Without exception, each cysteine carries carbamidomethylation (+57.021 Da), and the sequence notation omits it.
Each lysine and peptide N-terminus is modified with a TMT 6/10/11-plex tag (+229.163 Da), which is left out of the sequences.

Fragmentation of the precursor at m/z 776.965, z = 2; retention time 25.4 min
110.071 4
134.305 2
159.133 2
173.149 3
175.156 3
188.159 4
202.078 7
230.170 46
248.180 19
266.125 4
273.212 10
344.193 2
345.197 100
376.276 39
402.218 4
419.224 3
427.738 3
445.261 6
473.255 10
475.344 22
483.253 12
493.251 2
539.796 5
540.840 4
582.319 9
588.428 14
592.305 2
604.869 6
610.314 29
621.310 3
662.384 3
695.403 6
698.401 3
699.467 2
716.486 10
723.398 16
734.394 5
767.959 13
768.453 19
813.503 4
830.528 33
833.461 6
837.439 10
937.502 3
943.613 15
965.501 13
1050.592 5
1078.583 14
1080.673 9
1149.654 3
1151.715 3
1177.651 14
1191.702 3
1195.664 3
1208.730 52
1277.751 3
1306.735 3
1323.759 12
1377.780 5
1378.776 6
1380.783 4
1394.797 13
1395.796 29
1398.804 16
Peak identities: y1 +K (376.28) | y2 +V (475.34) | y3 +L (588.43) | y4 +Q (716.49) | y5 +N (830.53) | y6 +I (943.61) | y7 +H (1080.67) | y7^2+ (540.84) | y8 +A (1151.72) | y9 +G (1208.73) | y9^2+ (604.87) | b1 +N[Deamidated] (345.20) | b2 +G (402.22) | b3 +A (473.26) | b4 +H (610.31) | b5 +I (723.40) | b6 +N (837.44) | b6^2+ (419.22) | b7 +Q (965.50) | b7^2+ (483.25) | b8 +L (1078.58) | b8^2+ (539.80) | b9 +V (1177.65) | y5-NH3 (813.50) | y9-NH3 (1191.70) | b4-H2O (592.31) | a3 (445.26) | a4 (582.32) | a5 (695.40) | a7 (937.50) | a8 (1050.59) | a9 (1149.65) | prec-H2O^2+ (767.96) | prec-NH3^2+ (768.45) | internal GAH (266.13) | internal HINQ (493.25) | imm H (110.07) | cleaved tag (230.17)
Best candidate: N[Deamidated]GAHINQLVK (prob. 99%)
Modified residues: deamidation on N1 | Chemical formula: C63[13C]8H119N17[15N]2O19 | Calculated mass: 1551.9139 Da | Share of listed intensity explained: 77% | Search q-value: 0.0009 | Source protein: DUF5689 domain-containing protein (EU348_17615, A0A411DR90) | Precursor neutral mass: 1551.915 Da

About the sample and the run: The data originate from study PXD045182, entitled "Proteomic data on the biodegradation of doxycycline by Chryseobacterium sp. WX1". Source organism: Chryseobacterium sp. P567. Experimental condition: strain: WX1; material: cells; time: 24 h; medium: doxycycline degradation medium. Protease for the digest: trypsin. For these measurements the instrument was Orbitrap Exploris 480 and fragmentation was done by HCD.